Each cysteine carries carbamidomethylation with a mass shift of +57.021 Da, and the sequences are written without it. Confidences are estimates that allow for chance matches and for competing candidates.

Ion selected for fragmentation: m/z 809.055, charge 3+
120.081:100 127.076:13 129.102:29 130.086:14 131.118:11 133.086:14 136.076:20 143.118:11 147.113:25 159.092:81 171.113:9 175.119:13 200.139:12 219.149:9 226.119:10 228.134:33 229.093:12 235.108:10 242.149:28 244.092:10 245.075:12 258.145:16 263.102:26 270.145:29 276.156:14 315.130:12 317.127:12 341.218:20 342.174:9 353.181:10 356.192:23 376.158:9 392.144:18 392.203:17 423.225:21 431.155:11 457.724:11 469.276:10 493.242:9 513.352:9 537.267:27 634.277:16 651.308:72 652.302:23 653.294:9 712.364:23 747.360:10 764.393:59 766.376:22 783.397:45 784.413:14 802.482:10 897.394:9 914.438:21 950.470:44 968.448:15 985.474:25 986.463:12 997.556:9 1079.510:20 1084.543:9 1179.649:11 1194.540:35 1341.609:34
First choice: LQNINEAMAVFDEWLNNFEK
Estimated confidence: firm
Other candidates: n/a
Elemental formula: C109H161N27O34S
Explained intensity: 77%
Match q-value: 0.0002
From protein: Cadherin-related family member 1 (GEV33_013496, A0A8J6H728)
Organism: Tenebrio molitor
Measured neutral mass: 2424.143 Da
Order not fixed by the main ion series: L1-Q2, N5-E6
Fragment annotation: 147.113 is y1 | 276.156 is y2 | 423.225 is y3 | 537.267 is y4 | 651.308 is y5 | 764.393 is y6 | 950.470 is y7 | 1079.510 is y8 | 1194.540 is y9 | 1341.609 is y10 | 242.149 is b2 | 356.192 is b3 | 469.276 is b4 | 712.364 is b6 | 783.397 is b7 | 914.438 is b8 | 985.474 is b9 | 1084.543 is b10 | 129.102 is y1-H2O | 130.086 is y1-NH3 | 258.145 is y2-H2O | 634.277 is y5-NH3 | 747.360 is y6-NH3 | 766.376 is b7-NH3 | 968.448 is b9-NH3 | 143.118 is internal AV-CO | 171.113 is internal AV | 200.139 is internal NI-CO | 228.134 is internal NI | 229.093 is internal NN | 235.108 is internal FD-CO | 244.092 is internal NE | 245.075 is internal DE | 263.102 is internal FD | 315.130 is internal NEA | 342.174 is internal NIN | 376.158 is internal NNF | 392.144 is internal FDE | 431.155 is internal DEW | 120.081 is immonium F | 159.092 is immonium W

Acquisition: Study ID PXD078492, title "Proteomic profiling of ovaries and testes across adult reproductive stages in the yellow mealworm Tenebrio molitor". The sample is from Tenebrio molitor. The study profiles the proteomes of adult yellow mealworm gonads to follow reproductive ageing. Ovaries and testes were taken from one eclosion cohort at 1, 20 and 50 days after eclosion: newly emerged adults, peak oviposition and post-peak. The sample: material: ovary; time: 1 days post-eclosion. Digestion of the proteins employed trypsin. Mass spectrometer: Q Exactive HF. Fragmentation method: HCD.